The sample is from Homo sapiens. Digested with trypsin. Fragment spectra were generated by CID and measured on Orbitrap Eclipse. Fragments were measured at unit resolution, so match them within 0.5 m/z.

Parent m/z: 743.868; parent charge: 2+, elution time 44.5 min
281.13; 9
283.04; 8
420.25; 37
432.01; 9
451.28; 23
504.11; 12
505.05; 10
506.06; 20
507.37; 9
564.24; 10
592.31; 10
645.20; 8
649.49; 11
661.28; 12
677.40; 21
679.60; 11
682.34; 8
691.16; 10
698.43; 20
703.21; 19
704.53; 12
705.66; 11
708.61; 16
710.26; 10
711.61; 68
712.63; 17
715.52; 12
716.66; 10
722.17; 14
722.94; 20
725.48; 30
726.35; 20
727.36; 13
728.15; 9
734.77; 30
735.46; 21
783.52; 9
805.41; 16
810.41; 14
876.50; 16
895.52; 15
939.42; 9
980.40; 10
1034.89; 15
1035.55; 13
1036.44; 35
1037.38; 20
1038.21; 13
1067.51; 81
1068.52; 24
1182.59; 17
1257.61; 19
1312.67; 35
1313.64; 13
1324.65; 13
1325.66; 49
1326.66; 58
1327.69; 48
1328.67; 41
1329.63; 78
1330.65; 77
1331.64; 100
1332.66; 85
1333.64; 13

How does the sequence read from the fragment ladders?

Given a precursor m/z of 743.868 and a charge of 2+, the neutral mass equals 1485.721 Da.

Stepping through the y ions from the C-terminus, beginning from water plus a proton (19.018):
y 451.28: +432.26 = possibly K(+304.21)
y 682.34: +231.06 = a mass that would fit A + C(+57.02)
y 810.41: +128.07 = Q
y 980.40: +169.99 = a mass that would fit A + V, or G + L/I
y 1067.51: +87.11 = S
Subtracting the last y ion from MH+: 419.22 = D with the terminal +304.21

b fragments, read from the N-terminus, starting with one proton (1.007):
b1 420.25: +419.24 = D with the terminal +304.21
b2 507.37: +87.12 = S
b3 564.24: +56.87 = G
b4 677.40: +113.16 = L/I
b5 805.41: +128.01 = Q
b6 876.50: +71.09 = A
b7 1036.44: +159.94 = C(+57.02)
b9 1312.67: +276.23 = a mass that would fit E + F, or E + M(+15.99), or L/I + Y
Remainder from the last b ion to MH+ minus water: 156.05 = R

Sequence with mass gaps: (+304.21)-DSGLQAC(+57.02)[gap 276.23]R. Read L as L or I.

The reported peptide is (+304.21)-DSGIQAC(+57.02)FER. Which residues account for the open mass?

FE weighs 276.111, for the gap of 276.23.
The whole peptide comes to 1485.721 Da, against 1485.721 measured.

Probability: 0.99
Fragment annotation:
* 420.25 = b1
* 451.28 = y3
* 507.37 = b2
* 564.24 = b3
* 649.49 = a4
* 677.40 = b4
* 682.34 = y5
* 734.77 = p-H2O²⁺
* 805.41 = b5
* 810.41 = y6
* 876.50 = b6
* 980.40 = y8
* 1036.44 = b7
* 1037.38 = b7 M+1
* 1067.51 = y9
* 1068.52 = y9 M+1
* 1312.67 = b9
* 1313.64 = b9 M+1